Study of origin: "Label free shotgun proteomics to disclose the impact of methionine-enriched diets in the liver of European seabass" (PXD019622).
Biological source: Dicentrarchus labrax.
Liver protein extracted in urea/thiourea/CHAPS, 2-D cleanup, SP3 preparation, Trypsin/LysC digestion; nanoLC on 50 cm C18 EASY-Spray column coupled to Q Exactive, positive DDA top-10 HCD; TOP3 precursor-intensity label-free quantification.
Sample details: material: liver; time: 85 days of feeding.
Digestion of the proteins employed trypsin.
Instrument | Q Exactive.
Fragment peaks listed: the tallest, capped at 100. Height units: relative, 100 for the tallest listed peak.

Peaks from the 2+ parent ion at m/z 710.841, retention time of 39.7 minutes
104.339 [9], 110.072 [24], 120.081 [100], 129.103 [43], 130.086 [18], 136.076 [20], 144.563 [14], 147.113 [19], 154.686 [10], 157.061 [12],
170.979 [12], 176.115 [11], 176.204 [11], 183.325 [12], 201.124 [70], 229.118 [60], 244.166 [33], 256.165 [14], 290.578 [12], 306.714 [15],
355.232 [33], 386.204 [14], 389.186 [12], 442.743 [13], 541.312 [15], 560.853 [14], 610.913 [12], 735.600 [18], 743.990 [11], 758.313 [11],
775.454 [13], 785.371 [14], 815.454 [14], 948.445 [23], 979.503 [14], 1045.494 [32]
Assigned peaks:
ion	m/z
imm(H)	110.072
imm(F)	120.081
y1-18	129.103
y1-17	130.086
imm(Y)	136.076
y1	147.113
a2	201.124
b2	229.118
y4	541.312
y6	785.371
y7	948.445
y8	1045.494
Hits: {"DLFPYDEHKEK": "99%"}
Elemental formula: C65H93N15O21 | Calculated mass: 1419.6670 Da | Intensity explained: 56% | Backbone bonds with an ion: 6 of 10 | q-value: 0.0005 | Neutral mass: 1419.667 Da | Stretches of unproven order: D1-L2, D6-E7, H8-E10